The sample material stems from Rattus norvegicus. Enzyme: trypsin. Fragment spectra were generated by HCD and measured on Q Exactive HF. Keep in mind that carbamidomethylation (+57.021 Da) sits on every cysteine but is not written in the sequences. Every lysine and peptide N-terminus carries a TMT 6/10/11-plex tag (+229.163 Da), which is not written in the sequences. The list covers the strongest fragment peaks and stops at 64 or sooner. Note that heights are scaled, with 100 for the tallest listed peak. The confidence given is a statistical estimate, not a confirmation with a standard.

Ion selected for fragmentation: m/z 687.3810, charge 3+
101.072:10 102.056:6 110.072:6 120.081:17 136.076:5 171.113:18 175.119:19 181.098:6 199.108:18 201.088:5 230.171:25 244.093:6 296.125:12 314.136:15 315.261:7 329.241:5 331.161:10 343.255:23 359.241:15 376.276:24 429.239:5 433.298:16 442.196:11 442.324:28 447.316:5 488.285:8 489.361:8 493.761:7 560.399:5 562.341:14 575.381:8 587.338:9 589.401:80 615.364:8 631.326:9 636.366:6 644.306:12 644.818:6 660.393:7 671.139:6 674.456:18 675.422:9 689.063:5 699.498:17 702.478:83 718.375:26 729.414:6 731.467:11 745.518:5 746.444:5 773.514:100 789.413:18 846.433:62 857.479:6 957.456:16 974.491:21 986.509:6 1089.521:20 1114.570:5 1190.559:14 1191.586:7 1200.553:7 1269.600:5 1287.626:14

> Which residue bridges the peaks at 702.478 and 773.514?
The distance between the peaks is 71.036, which fits the residue mass of alanine (A), 71.037.

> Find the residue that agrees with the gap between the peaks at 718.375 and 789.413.
The gap equals 71.038 and corresponds to alanine (A), which has a residue mass of 71.037.

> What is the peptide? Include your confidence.
IVFIAPTDQGAETEALR (confidence 99%)

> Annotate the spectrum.
- b5, 773.514
- b4, 702.478
- y8, 846.433
- b2, 442.324
- y6, 718.375
- intact tag, 230.171
- b1, 343.255
- y9, 974.491
- y10, 1089.521
- y1, 175.119
- y7, 789.413
- PT internal, 199.108
- PT-28 internal, 171.113
- imm(F), 120.081
- y3, 359.241
- PTD internal, 314.136
- y12, 1287.626
- y11, 1190.559
- PTD-18 internal, 296.125
- PTDQ internal, 442.196
- imm(Q), 101.072
- y4, 488.285
- a1, 315.261
- DQ internal, 244.093
- imm(E), 102.056
- PT-18 internal, 181.098
- a5, 745.518
- AE internal, 201.088
- y12-18, 1269.600

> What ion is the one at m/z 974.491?
The peak at m/z 974.491 is y9: the last 9 residues (QGAETEALR), charge 1+.

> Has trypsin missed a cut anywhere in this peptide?
None were missed.

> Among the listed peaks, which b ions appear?
b1, b2, b4 and b5.

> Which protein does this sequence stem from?
55 kDa erythrocyte membrane protein (Mpp1, Q6F6B2), residues 398 to 414.